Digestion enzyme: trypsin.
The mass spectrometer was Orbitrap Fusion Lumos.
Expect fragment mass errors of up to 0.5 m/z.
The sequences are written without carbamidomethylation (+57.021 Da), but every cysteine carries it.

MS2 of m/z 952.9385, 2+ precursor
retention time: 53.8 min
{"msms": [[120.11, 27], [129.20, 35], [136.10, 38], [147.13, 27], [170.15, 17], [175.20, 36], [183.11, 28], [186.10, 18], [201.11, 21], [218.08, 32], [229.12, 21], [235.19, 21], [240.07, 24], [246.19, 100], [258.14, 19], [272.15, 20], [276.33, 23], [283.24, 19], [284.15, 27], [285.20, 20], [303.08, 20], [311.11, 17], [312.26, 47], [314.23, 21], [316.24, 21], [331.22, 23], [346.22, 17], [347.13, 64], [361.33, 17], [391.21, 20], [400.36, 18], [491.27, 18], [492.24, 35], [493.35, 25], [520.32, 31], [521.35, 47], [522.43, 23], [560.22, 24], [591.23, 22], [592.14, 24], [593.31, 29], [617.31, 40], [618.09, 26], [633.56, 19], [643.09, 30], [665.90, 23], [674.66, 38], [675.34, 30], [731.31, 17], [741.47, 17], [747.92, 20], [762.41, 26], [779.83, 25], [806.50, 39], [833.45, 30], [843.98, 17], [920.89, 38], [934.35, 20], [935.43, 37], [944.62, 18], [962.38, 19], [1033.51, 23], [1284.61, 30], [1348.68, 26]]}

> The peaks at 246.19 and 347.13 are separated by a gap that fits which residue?
The match is threonine (T): gap 100.94, residue mass 101.05.

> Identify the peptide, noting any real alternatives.
NMTPLPAM(+15.99)AEASANVDEK
How sure: 0.99
Alternatives: none

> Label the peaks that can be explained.
129.20  y1-H2O
147.13  y1
218.08  a2
229.12  b2-NH3
246.19  b2
258.14  y2-H2O
347.13  b3
391.21  y3
591.23  y11(2+)
674.66  y13(2+)
675.34  y6
731.31  y14(2+)
762.41  y7
779.83  y15(2+)
833.45  y8
962.38  y9
1033.51  y10
1284.61  b13-NH3
1348.68  y13

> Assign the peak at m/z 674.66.
mz=674.66; ion=y13(2+); description=the last 13 residues (PAMAEASANVDEK), charge 2+

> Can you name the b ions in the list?
b2 and b3.

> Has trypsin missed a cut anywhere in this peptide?
Count: 0.

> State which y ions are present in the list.
y1, y3, y6, y7, y8, y9, y10, y11, y13, y14 and y15.